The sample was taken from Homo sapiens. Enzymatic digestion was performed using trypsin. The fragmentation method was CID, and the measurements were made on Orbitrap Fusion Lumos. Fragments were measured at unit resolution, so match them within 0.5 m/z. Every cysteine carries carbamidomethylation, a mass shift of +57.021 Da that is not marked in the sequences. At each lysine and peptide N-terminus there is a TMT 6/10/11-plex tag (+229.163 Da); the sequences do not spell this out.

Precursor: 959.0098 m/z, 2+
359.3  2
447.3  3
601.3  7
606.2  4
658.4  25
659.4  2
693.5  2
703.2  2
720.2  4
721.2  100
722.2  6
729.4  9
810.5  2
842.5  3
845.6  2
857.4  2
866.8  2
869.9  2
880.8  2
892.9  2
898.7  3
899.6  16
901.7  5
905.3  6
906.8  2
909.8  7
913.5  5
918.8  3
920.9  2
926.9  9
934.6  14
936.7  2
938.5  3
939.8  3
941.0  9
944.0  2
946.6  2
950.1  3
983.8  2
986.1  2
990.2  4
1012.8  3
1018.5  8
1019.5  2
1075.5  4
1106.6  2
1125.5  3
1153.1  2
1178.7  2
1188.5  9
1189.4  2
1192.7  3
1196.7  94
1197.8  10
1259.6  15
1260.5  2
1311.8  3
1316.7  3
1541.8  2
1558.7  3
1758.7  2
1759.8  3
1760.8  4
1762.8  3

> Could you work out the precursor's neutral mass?
A neutral mass of 1916.005 Da follows from (m/z − 1.00728) × 2.

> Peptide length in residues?
Number of residues: 15.

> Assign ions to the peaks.
447.3 y2, 601.3 y4, 658.4 y5, 729.4 y6, 842.5 y7, 899.6 y8, 1196.7 y11, 1311.8 y12, 1558.7 y14, 606.2 b3, 721.2 b4, 905.3 b6, 1018.5 b7, 1075.5 b8, 1188.5 b9, 1259.6 b10, 1316.7 b11, 1178.7 y11-H2O, 703.2 b4-H2O, 950.1 precursor-H2O++, 659.4 y5 isotope, 722.2 b4 isotope, 1019.5 b7 isotope, 1189.4 b9 isotope, 1197.8 y11 isotope, 1260.5 b10 isotope

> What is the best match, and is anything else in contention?
ESCDPSLGLAGPGAK
Probability correct: 99%
Could also be: n/a

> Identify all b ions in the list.
b3, b4, b6, b7, b8, b9, b10 and b11.